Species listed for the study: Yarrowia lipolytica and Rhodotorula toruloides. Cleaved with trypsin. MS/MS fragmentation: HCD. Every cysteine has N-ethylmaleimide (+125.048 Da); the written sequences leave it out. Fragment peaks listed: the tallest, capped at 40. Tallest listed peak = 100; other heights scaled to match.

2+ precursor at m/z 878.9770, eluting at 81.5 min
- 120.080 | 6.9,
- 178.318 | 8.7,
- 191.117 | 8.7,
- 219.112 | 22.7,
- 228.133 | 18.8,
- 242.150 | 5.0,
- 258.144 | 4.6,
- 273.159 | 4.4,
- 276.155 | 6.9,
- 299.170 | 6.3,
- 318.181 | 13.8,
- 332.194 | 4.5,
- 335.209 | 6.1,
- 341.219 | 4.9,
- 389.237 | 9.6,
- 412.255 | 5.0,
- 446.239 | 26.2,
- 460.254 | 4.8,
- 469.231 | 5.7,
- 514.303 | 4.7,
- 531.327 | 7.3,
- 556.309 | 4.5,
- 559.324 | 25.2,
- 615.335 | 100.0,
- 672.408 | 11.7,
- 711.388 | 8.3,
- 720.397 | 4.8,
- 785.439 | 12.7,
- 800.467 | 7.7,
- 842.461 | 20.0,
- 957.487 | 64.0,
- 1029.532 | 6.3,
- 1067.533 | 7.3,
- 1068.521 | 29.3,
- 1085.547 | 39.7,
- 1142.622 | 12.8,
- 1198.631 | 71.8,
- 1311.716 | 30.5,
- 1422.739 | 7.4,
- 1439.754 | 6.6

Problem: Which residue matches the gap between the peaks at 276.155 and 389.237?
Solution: With a residue mass of 113.084, leucine or isoleucine (L/I) matches the gap of 113.082.

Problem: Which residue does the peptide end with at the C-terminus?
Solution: Lysine, symbol K.

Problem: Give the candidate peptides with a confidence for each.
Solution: {"FAVQILQN(+0.98)GGIPELEK": "99%"}

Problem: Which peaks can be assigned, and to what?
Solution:
120.080: imm(F)
191.117: a2
219.112: b2
228.133: int(VQ)
242.150: int(QI)
258.144: y2-H2O
276.155: y2
299.170: int(AVQ)
318.181: b3
341.219: int(VQI)
389.237: y3
412.255: int(AVQI)
446.239: b4
469.231: int(PELE)
531.327: a5
559.324: b5
615.335: y5
672.408: b6
711.388: y6-NH3
785.439: y7
800.467: b7
842.461: y8
957.487: y9
1029.532: b10
1067.533: y10-H2O
1068.521: y10-NH3
1085.547: y10
1142.622: b11
1198.631: y11
1311.716: y12
1422.739: y13-NH3